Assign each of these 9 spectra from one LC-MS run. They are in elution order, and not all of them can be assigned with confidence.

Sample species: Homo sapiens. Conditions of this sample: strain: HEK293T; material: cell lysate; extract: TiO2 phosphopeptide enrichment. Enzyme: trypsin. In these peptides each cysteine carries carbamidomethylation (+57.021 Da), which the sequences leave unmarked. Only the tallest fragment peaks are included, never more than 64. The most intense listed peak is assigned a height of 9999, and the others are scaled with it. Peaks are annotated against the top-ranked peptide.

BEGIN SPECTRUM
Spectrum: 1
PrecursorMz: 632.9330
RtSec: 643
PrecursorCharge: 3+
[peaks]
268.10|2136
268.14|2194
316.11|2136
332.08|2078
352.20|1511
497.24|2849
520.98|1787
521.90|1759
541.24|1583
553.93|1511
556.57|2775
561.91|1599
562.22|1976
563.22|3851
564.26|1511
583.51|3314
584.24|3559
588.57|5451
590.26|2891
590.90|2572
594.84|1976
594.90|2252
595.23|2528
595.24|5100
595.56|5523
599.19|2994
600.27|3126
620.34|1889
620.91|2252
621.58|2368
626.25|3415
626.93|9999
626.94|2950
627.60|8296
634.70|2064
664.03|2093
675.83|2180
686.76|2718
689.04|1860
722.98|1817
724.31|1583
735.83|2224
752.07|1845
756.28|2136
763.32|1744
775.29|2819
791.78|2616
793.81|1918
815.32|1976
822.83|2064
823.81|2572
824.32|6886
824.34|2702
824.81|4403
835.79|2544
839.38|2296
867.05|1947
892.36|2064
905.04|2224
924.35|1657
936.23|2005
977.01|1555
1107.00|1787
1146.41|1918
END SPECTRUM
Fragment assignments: 823.81 [y13 2+]; 892.36 [y14 2+ +H]; 595.24 [y14 3+]; 352.20 [b3 +IHT]; 815.32 [y13-NH3 2+]; 600.27 [p-H3PO4 3+]; 626.93 [p-H2O 3+]
Top hit: IHTGEKPY(+79.97)ECTHCGK (toss-up); alternatively IHTGEKPYECT(+79.97)HCGK (long shot)
Same sequence; the site is what is uncertain.
Precursor neutral mass: 1895.777 Da

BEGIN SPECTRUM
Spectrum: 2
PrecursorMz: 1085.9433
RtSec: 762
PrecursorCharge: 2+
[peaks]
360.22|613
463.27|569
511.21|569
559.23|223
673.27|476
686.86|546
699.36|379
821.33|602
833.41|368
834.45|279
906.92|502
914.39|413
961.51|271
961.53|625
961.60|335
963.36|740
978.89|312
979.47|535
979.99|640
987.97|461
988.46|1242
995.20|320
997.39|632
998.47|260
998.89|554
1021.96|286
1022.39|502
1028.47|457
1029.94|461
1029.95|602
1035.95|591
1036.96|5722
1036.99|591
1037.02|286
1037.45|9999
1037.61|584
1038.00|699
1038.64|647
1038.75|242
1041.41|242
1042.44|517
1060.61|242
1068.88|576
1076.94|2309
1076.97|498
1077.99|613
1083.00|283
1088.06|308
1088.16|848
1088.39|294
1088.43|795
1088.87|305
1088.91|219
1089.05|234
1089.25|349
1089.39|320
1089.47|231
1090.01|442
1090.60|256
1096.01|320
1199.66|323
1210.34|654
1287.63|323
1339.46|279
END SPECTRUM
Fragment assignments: 360.22 [y3 +NVK]; 961.53 [y8]; 1060.61 [y9 +V]; 1210.34 [b10]; 963.36 [b16 2+]; 1036.96 [p-H3PO4 2+]; 1076.94 [p-H2O 2+]; 1037.45 [p-H3PO4 2+ iso1]
Top hit: S(+79.97)EEEQSSSS(+79.97)VKKDETNVK (long shot); alternatively S(+79.97)EEEQSSS(+79.97)SVKKDETNVK (long shot); alternatively S(+79.97)EEEQSS(+79.97)SSVKKDETNVK (long shot); alternatively S(+79.97)EEEQS(+79.97)SSSVKKDETNVK (long shot)
Same sequence; the site is what is uncertain.
Precursor neutral mass: 2169.872 Da

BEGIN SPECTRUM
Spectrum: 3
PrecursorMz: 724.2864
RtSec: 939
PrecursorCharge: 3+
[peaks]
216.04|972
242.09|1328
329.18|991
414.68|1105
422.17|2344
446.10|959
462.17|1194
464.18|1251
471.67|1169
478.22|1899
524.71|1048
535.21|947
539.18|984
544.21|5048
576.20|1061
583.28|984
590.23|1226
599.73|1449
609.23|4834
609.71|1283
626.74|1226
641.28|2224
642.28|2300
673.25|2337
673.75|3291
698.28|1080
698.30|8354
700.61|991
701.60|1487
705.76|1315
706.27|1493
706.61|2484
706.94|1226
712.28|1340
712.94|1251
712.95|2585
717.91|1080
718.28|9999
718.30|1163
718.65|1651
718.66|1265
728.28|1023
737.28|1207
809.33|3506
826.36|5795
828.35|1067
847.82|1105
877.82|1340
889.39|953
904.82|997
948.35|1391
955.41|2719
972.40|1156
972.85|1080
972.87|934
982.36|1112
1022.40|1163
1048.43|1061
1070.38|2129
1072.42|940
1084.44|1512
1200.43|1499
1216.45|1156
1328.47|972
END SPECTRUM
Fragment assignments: 478.22 [y4]; 641.28 [y5 +Y]; 698.30 [y6 +G]; 826.36 [y7 +Q]; 955.41 [y8 +E]; 1084.44 [y9 +E]; 329.18 [b3 +QVT]; 422.17 [b6 2+ +RDY(+79.97)]; 544.21 [b8 2+ +DE]; 1216.45 [b9 +E]; 673.25 [b10 2+ +E]; 737.28 [b11 2+ +Q]; 904.82 [b14 2+ +GYD]; 948.35 [b15 2+ +S]; 809.33 [y7-NH3]; 583.28 [b5-NH3]; 1070.38 [b8-NH3]; 535.21 [b8-H2O 2+]; 599.73 [b9-H2O 2+]; 1328.47 [b10-NH3]; 728.28 [b11-H2O 2+]; 718.28 [p-H2O 3+]; 464.18 [internal-QGYD]; 673.75 [b10 2+ iso1]
Top hit: QVTRDY(+79.97)DEEEQGYDSEK (near certain)
Bonds covered: 10 of 16 | Protein match: Serine/arginine-rich splicing factor 11 (SRSF11, Q05519) | Precursor neutral mass: 2169.837 Da | Residues whose order the peaks leave open: Q1-T3, R4-Y6, D7-E8, E16-K17

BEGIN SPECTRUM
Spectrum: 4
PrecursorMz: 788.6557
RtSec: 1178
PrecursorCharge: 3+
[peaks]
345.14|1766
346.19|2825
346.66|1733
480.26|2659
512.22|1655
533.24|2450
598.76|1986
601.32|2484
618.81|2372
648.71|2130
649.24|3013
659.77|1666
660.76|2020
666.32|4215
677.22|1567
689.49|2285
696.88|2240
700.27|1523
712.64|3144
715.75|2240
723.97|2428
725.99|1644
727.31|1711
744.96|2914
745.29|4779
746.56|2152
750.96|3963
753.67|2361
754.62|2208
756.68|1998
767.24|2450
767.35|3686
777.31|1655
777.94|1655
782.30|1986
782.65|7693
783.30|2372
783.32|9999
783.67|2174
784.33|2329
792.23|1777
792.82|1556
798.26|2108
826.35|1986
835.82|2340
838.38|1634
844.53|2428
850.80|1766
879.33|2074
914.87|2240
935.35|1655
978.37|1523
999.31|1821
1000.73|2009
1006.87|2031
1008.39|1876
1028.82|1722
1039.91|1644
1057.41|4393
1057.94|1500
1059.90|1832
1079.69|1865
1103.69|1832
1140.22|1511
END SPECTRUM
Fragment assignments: 480.26 [y4]; 666.32 [y6 +GE]; 826.35 [y7 +C]; 1006.87 [y16 2+]; 1057.41 [y17 2+ +T]; 978.37 [b16 2+]; 782.65 [p-H2O 3+]
Top hit: IHTGEKPY(+79.97)ECNECGEAFSR (very likely)
Bonds covered: 6 of 18 | Protein match: Zinc finger protein 90 homolog (ZFP90, Q8TF47) | Precursor neutral mass: 2362.945 Da | Residues whose order the peaks leave open: I1-H2, G4-E12, G14-E15, F17-R19

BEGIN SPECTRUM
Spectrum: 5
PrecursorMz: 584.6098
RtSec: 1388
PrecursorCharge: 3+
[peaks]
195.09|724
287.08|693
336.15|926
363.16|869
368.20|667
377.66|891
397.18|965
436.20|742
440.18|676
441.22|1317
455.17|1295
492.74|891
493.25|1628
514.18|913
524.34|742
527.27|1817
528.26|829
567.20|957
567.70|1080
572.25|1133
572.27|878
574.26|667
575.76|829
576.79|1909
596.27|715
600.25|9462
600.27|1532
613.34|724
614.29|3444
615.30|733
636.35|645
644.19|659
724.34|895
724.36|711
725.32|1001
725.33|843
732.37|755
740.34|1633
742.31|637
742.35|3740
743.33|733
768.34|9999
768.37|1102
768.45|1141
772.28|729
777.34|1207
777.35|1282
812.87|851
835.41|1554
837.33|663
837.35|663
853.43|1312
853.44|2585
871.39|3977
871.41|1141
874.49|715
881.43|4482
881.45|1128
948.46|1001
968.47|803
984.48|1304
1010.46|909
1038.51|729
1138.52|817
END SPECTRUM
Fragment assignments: 614.29 [y6]; 742.35 [y7 +Q]; 871.39 [y8 +E]; 436.20 [y8 2+]; 984.48 [y9 +L]; 492.74 [y9 2+]; 528.26 [y10 2+ +A]; 600.25 [b4]; 768.34 [b6 +PA]; 881.43 [b7 +L]; 441.22 [b7 2+]; 1010.46 [b8 +E]; 1138.52 [b9 +Q]; 596.27 [y6-H2O]; 724.34 [y7-H2O]; 725.32 [y7-NH3]; 363.16 [y7-NH3 2+]; 740.34 [a6]; 853.43 [a7]; 195.09 [internal-GH]
Top hit: RTY(+79.97)VPALEQSADGHK (near certain)
Bonds covered: 6 of 14 | Protein match: RNA-binding protein 10 (RBM10, P98175) | Precursor neutral mass: 1750.808 Da | Residues whose order the peaks leave open: R1-V4, S10-K15

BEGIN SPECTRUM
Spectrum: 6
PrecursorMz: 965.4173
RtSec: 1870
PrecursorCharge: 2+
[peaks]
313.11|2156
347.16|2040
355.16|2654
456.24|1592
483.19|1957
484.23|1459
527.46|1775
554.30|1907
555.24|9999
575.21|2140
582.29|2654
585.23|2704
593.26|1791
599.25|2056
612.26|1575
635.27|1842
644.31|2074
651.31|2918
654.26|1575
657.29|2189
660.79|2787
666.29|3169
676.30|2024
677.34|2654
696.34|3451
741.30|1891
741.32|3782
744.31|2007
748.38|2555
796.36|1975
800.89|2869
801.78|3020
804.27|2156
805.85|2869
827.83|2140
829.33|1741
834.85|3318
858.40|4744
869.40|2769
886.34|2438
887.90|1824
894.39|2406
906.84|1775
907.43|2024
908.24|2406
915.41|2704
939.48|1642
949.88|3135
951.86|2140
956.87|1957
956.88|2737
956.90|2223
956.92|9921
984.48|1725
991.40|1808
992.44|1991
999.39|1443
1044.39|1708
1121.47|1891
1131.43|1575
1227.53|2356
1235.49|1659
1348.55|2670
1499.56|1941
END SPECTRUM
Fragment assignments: 748.38 [y6]; 991.40 [y7 +Y(+79.97)]; 1348.55 [y10 +NNE]; 805.85 [y12 2+ +YV]; 582.29 [b5]; 696.34 [b6 +N]; 956.90 [p-NH3 2+]
Top hit: VGYYVNNEY(+79.97)TETELR (very likely)
Bonds covered: 5 of 14 | Protein match: Histone chaperone ASF1A (ASF1A, Q9Y294) | Precursor neutral mass: 1928.820 Da | Residues whose order the peaks leave open: V1-Y3, Y4-V5, N7-E8, T10-R15

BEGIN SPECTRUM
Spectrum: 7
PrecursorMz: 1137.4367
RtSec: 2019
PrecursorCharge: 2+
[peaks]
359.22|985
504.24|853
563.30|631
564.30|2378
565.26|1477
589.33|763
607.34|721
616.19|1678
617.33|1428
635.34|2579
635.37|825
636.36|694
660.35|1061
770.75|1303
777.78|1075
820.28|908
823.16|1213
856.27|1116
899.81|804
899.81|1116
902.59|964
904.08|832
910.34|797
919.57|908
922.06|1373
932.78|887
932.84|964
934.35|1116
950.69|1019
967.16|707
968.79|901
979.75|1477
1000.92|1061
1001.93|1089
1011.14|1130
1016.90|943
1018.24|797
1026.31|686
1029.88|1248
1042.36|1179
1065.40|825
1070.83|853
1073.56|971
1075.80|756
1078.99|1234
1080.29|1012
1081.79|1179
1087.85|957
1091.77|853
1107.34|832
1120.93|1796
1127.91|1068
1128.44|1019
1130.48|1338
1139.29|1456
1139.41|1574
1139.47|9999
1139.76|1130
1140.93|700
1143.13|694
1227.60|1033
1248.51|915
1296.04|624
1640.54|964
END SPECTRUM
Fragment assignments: 565.26 [y5]; 564.30 [b5]; 635.34 [b6 +A]; 1248.51 [b11]; 617.33 [b6-H2O]; 607.34 [a6]; 1128.44 [p-H2O 2+]
Top hit: LSYLSAPGSEY(+79.97)S(+79.97)MYSTDSR (long shot); alternatively LSYLSAPGSEY(+79.97)SMY(+79.97)STDSR (long shot)
Same sequence; the site is what is uncertain.
Precursor neutral mass: 2272.859 Da

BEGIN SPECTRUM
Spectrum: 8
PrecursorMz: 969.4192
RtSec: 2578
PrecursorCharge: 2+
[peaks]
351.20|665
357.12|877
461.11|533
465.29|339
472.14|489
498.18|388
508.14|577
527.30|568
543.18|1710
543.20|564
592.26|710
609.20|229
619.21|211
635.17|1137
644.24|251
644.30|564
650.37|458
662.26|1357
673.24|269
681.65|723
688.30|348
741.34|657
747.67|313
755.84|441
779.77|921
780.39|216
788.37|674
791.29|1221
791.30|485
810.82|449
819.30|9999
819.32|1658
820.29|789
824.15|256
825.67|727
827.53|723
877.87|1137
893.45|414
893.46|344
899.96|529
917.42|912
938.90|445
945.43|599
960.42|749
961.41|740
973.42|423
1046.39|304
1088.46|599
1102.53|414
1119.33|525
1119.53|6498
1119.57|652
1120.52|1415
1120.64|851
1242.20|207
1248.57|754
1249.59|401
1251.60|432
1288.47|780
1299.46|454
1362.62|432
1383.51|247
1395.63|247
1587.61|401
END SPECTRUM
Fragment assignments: 351.20 [y3 +GFK]; 893.45 [y8]; 1119.53 [y10 +PE]; 1248.57 [y11 +E]; 1395.63 [y12 +F]; 755.84 [y13 2+ +D]; 543.18 [b4]; 819.30 [b6 +FE]; 1288.47 [b10]; 1587.61 [b13 +GEL]; 791.30 [a6]; 960.42 [p-H2O 2+]; 357.12 [internal-LY(+79.97)]; 619.21 [internal-LY(+79.97)DF]
Top hit: ALY(+79.97)DFEPENEGELGFK (very likely)
Bonds covered: 7 of 15 | Protein match: Endophilin-A1 (SH3GL2, Q99962) | Precursor neutral mass: 1936.824 Da | Residues whose order the peaks leave open: A1-Y3, P7-E8, N9-E10, G11-L13, G14-K16

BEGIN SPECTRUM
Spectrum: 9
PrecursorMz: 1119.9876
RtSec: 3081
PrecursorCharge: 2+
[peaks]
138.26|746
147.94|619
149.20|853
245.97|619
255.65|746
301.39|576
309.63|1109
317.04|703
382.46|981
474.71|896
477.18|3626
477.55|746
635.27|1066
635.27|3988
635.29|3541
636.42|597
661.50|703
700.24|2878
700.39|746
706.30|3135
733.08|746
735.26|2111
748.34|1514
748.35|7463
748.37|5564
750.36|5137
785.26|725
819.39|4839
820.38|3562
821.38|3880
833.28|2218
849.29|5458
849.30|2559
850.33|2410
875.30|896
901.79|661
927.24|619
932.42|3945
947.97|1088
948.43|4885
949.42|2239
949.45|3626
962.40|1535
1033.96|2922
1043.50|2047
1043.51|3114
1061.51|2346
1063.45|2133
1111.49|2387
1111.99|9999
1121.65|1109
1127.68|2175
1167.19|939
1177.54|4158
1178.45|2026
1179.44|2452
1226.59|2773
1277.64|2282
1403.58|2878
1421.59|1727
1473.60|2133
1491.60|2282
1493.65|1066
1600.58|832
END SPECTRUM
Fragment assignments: 477.18 [y3 +SY(+79.97)K]; 735.26 [y5 +EE]; 849.30 [y6 +N]; 962.40 [y7 +L]; 1063.45 [y8 +T]; 1178.45 [y9 +D]; 1491.60 [y12 +AEL]; 1033.96 [y17 2+]; 635.27 [b6]; 748.35 [b7 +I]; 819.39 [b8 +A]; 948.43 [b9 +E]; 1061.51 [b10 +L]; 1403.58 [y11-NH3]; 1473.60 [y12-H2O]; 1043.50 [b10-H2O]; 1111.49 [p-NH3 2+]
Top hit: TAFDEAIAELDTLNEESY(+79.97)K (near certain)
Bonds covered: 11 of 18 | Protein match: 14-3-3 protein beta/alpha (YWHAB, P31946) | Precursor neutral mass: 2237.961 Da | Residues whose order the peaks leave open: T1-A2, F3-A6, S17-K19